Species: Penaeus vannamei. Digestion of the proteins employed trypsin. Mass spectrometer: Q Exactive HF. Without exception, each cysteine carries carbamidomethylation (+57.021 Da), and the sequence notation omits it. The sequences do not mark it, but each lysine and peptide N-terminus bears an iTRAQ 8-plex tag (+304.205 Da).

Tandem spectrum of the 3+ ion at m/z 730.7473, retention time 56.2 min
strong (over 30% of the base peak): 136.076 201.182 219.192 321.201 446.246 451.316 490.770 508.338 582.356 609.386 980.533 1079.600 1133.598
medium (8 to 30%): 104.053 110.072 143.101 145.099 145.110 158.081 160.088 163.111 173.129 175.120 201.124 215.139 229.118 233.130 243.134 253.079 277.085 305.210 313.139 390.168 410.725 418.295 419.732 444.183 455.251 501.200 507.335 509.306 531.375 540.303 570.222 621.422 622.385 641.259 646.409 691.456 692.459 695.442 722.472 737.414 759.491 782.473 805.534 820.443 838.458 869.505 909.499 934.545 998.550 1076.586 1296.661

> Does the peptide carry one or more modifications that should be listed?
Yes. On the peptide: oxidation on M11.

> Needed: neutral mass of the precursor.
The expression (m/z − 1.00728) × 3 evaluates to 2189.220 Da.

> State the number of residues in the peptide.
Peptide length = 15 residues.

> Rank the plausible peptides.
GFIDTAAVIEM[Oxidation]LTGK, probability 99%

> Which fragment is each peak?
y_1 = 451.316, b_7 = 980.533, y_2 = 508.338, y_3 = 609.386, b_8 = 1079.600, y_6-H2O²⁺ = 490.770, b_6 = 909.499, cleaved tag = 305.210, y_4 = 722.472, imm M = 104.053, b_4 = 737.414, int IEM[Oxidation] = 390.168, b_3 = 622.385, y_6-CH4SO = 934.545, b_2 = 509.306, b_5-H2O = 820.443, b_5 = 838.458, y_5 = 869.505, y_6 = 998.550